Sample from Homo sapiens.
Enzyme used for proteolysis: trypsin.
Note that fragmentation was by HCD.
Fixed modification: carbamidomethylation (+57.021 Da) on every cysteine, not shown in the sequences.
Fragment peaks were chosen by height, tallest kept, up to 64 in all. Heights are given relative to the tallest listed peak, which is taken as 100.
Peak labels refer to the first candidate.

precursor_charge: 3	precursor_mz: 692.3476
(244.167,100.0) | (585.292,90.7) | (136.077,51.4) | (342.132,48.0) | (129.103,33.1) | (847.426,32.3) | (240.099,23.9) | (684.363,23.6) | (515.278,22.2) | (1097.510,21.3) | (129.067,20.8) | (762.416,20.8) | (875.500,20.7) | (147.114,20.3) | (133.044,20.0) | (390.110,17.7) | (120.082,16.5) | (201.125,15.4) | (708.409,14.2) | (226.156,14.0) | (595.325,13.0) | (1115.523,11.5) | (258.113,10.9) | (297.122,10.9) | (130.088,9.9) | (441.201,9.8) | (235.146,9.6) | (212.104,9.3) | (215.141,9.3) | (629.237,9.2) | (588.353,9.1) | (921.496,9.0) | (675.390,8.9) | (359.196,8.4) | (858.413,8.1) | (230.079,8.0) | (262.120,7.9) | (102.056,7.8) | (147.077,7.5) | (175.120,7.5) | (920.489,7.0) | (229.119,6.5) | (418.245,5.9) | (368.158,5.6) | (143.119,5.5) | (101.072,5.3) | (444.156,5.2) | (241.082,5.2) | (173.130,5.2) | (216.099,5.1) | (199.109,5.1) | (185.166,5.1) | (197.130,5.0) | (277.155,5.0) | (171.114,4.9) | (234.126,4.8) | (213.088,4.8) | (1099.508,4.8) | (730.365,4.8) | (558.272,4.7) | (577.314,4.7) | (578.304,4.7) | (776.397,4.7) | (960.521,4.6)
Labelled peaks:
m/z 244.167: y2
m/z 585.292: y5
m/z 136.077: imm Y
m/z 342.132: int. PED
m/z 129.103: y1-H2O
m/z 847.426: y7
m/z 240.099: b2-H2O
m/z 684.363: y6
m/z 1097.510: b11-H2O
m/z 129.067: int. GA
m/z 147.114: y1
m/z 133.044: imm C(cam)
m/z 390.110: int. CGGD
m/z 201.125: int. DI-CO
m/z 708.409: b7-H2O
m/z 226.156: y2-H2O
m/z 595.325: b6-H2O
m/z 1115.523: b11
m/z 258.113: b2
m/z 297.122: b3-H2O
m/z 130.088: y1-NH3
m/z 441.201: int. VPED
m/z 359.196: y3
m/z 230.079: int. GGD
m/z 102.056: a1
m/z 229.119: int. DI
m/z 368.158: b4-H2O
m/z 101.072: imm Q
m/z 241.082: b2-NH3
m/z 197.130: int. VP
m/z 277.155: int. IY
m/z 213.088: int. DP
m/z 558.272: b11^2
m/z 960.521: y8
Leading candidate: EQGAKVLCGGDIYVPEDPK 90%
Elemental formula: C90H143N23O31S | Monoisotopic mass: 2074.0041 Da | Error: +8.1 ppm | Backbone bonds with an ion: 8 of 18 | Source protein: 4-trimethylaminobutyraldehyde dehydrogenase (ALDH9A1, P49189) | Location: 348-366 | Organism: Homo sapiens | Precursor neutral mass: 2074.021 Da | Stretches of unproven order: E1-Q2, G3-D11, P15-E16